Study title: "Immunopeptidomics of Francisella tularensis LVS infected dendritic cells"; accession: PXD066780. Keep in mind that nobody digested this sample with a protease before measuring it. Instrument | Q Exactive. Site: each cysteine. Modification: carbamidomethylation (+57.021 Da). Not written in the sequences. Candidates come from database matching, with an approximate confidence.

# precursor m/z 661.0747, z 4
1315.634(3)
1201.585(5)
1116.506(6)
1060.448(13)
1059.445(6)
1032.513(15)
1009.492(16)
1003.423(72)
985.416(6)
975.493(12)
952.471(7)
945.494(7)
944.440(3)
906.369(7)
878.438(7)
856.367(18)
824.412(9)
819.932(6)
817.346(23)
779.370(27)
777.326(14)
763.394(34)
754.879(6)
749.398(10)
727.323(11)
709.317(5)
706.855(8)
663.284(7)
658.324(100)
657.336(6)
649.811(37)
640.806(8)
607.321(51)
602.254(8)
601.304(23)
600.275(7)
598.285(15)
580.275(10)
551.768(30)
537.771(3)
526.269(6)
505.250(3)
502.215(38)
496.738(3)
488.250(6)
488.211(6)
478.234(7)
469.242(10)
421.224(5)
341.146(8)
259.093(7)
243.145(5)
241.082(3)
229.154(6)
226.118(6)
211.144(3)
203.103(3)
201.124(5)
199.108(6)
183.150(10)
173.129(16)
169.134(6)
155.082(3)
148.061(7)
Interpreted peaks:
  148.061 y1
  155.082 internal GP
  183.150 internal PL-CO
  211.144 internal PL
  226.118 internal GPA
  243.145 internal NK
  259.093 y2-H2O
  341.146 internal PEN
  469.242 internal PENK
  478.234 b9++
  488.211 b4
  502.215 y8++
  551.768 b10++
  598.285 internal PENKE
  601.304 b11++
  602.254 b5
  649.811 b12-NH3++
  658.324 b12++
  663.284 y5
  706.855 b13++
  727.323 internal PENKEE
  754.879 b14-NH3++
  763.394 b14++
  777.326 y6
  819.932 b15++
  906.369 y7
  985.416 y8-H2O
  1003.423 y8
  1116.506 y9
  1315.634 b12
Top candidate: RDSENKGPAFVNPLIPENKEEEE (99%)
Mods: none | Intensity explained: 60% | Bonds covered: 13 of 22 | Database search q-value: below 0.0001 | Protein match: Acyl-coenzyme A thioesterase 9, mitochondrial (Acot9, Q9R0X4) | Position in protein: 206-228 | Organism: Mus musculus